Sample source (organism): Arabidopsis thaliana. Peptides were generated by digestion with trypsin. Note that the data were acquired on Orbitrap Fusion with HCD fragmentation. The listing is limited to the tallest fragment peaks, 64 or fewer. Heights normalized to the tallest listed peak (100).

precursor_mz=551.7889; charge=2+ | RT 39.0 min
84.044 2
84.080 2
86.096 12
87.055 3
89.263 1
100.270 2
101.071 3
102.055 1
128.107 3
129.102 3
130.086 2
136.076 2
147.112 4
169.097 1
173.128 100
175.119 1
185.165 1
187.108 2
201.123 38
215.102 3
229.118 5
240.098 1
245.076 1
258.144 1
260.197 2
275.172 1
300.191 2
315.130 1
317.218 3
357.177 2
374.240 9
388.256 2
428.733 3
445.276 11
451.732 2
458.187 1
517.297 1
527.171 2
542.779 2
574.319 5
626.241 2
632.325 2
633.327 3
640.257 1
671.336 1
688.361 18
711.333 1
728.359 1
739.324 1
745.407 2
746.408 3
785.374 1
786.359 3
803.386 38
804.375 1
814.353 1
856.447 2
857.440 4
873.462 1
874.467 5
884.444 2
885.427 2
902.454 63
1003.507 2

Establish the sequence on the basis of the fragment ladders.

The 2+ precursor at m/z 551.7889 corresponds to a neutral mass of 1101.563 Da.

Starting from water plus a proton (19.018), the y series reads from the C-terminus:
y1 147.112: +128.094 = K
y2 260.197: +113.085 = L/I
y3 317.218: +57.021 = G
y4 374.240: +57.022 = G
y5 445.276: +71.036 = A
y6 574.319: +129.043 = E
y7 688.361: +114.042 = N
y8 803.386: +115.025 = D
y9 902.454: +99.068 = V
From the last y ion to the whole peptide (MH+): 200.12 = tentatively L/I + S, or T + V, order unknown

b ions, from the N-terminus, starting at a proton (1.007):
b2 201.123: +200.116 = tentatively L/I + S, or T + V, order unknown
b3 300.191: +99.068 = V
b ion 786.359: +486.168 = a gap (residues unknown)
Taking water and the last b ion from MH+ leaves 298.20 = a gap (residues unknown)

Putting the steps together: [200.116 Da]VDNEAGGLK. This is not a full sequence. Any L could be I.

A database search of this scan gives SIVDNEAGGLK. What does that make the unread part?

200.116 = SI (calculated 200.116)
Total: 1101.567 Da calculated, 1101.563 Da from the precursor.

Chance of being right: 0.99
What each peak is: {"y1": 147.11, "y2": 260.20, "y3": 317.22, "y4": 374.24, "y5": 445.28, "y6": 574.32, "y7": 688.36, "y8": 803.39, "y9": 902.45, "y9++": 451.73, "b2": 201.12, "b3": 300.19, "b8": 786.36, "y1-H2O": 129.10, "y1-NH3": 130.09, "y7-NH3": 671.34, "y8-H2O": 785.37, "y9-H2O": 884.44, "y9-NH3": 885.43, "b7-H2O": 711.33, "a2": 173.13, "internal VD-CO": 187.11, "internal VD": 215.10, "internal NEA": 315.13, "internal VDNE": 458.19, "imm E-H2O": 84.04, "imm K-NH3": 84.08, "imm L/I": 86.10, "imm N": 87.06, "imm E": 102.06}